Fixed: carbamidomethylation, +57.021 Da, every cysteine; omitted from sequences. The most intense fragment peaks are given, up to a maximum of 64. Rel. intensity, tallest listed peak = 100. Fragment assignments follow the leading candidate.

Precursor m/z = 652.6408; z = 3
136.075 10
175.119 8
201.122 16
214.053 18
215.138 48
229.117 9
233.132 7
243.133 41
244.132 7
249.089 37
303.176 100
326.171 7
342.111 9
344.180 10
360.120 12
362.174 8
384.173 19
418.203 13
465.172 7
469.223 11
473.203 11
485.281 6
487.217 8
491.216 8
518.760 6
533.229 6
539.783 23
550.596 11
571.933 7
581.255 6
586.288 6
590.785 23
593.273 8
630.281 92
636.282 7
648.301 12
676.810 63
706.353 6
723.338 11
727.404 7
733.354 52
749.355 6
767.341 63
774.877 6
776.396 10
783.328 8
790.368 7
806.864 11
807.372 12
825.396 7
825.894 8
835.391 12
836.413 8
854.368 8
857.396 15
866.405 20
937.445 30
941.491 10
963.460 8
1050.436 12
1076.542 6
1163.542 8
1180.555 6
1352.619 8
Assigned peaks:
  175.12 y1
  215.14 a2
  243.13 b2
  249.09 int TM(ox)
  303.18 y2
  326.17 b3-H2O
  344.18 b3
  362.17 int TM(ox)L
  384.17 y6^2
  418.20 y3
  465.17 int HPDD
  469.22 y8^2
  473.20 b4-H2O
  491.22 b4
  518.76 y9^2
  533.23 y4
  571.93 y16^3
  586.29 b5-H2O
  590.79 y11^2
  630.28 y5
  648.30 y12^2
  676.81 y13^2
  733.35 y14^2
  767.34 y6
  806.86 y15^2
  807.37 y15^2 M+1
  825.40 y16-CH4SO^2
  825.89 y16-CH4SO^2 M+1
  857.40 y16^2
  866.41 y7
  937.45 y8
  1163.54 y11-NH3
  1180.56 y11
  1352.62 y13
Possible sequences:
1) IETM(ox)LGDSGVAVHPDDQR	0.99
Molecular formula: C80H130N24O31S
Calculated monoisotopic mass: 1954.9055 Da
Matched intensity: 73%
Cleavages seen: 15 of 17
Source protein: Valine--tRNA ligase (glp-4, Q9U1Q4)
Location: 319-336
Order not fixed by the main ion series: I1-E2, S8-G9

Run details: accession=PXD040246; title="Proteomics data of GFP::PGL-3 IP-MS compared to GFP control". The specimen is from Caenorhabditis elegans. Experimental condition: material: embryos; treatment: heat stress (26 °C); extract: GFP-Trap immunoprecipitation. enzyme=trypsin. Mass spectrometer Orbitrap Exploris 480, fragmentation HCD.